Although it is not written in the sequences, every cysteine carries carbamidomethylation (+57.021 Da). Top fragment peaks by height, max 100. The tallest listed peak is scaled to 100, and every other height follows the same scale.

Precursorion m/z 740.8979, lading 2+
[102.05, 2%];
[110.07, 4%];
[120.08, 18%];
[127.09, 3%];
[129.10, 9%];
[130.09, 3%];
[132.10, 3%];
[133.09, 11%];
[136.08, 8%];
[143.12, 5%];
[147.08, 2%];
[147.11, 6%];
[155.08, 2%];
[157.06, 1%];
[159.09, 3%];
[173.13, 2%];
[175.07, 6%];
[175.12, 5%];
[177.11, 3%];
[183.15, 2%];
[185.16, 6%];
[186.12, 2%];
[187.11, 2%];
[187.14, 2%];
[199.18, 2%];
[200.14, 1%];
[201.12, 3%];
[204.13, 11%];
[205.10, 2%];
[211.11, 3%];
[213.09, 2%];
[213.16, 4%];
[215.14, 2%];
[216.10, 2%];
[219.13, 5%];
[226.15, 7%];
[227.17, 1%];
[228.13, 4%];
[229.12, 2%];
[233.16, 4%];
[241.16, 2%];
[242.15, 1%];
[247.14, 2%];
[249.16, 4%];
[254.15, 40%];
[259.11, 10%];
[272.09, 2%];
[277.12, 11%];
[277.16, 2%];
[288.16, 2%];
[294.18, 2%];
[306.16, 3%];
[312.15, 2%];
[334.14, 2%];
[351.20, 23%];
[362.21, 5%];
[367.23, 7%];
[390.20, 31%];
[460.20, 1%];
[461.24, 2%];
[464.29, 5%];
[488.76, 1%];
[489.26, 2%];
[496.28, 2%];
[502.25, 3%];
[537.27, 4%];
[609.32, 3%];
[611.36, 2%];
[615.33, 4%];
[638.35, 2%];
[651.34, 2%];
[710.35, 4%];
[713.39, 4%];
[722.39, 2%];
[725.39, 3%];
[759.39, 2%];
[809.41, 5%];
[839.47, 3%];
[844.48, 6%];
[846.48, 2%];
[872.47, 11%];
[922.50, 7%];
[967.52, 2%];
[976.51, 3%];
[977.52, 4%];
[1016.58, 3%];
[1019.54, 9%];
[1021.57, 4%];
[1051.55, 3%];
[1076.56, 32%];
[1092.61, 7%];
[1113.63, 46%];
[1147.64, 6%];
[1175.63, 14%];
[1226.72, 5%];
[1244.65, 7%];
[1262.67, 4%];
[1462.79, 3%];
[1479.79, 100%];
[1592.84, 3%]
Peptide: LNHHLSGLFGVSSL (confidence 99%)
Calculated mass: 1479.7834 Da
Explained intensity: 23%
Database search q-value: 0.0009
Source protein: Photosystem I P700 chlorophyll a apoprotein A2 (psaB, Q3C1H9)
Location: 175-188
Termini: one end was not made by the enzyme
Order taken from the database: L1-N2, S6-G7
Fragment ions:
1076.56: b10+
120.08: imm. F
1175.63: b11+
872.47: b8+
1019.54: b9+
1244.65: b12-H2O+
844.48: a8+
1147.64: a11+
219.13: y2+
615.33: b5+
110.07: imm. H
228.13: b2+
1262.67: b12+
306.16: y3+
211.11: b2-NH3+
132.10: y1+
201.12: y2-H2O+
609.32: y6+
502.25: b4+
759.39: b7+
288.16: y3-H2O+
200.14: a2+

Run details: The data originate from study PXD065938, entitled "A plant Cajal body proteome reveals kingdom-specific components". Derived from Nicotiana benthamiana. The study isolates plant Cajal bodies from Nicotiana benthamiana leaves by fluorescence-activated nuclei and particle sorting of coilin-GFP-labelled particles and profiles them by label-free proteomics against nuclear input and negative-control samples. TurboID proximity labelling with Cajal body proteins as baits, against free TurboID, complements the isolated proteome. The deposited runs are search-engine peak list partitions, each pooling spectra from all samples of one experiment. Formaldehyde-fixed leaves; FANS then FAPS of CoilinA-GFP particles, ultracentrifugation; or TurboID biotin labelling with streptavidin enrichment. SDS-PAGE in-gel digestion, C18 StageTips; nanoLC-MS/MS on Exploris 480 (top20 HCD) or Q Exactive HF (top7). The sample: material: leaf nuclear fractions and isolated Cajal bodies; extract: fluorescence-activated sorted nuclei and particles, crosslink reversed; method: label-free, Orbitrap Exploris 480, top20 HCD; pooled peak list. Digestion was done with trypsin. Note that fragments of known charge are reported as if singly charged.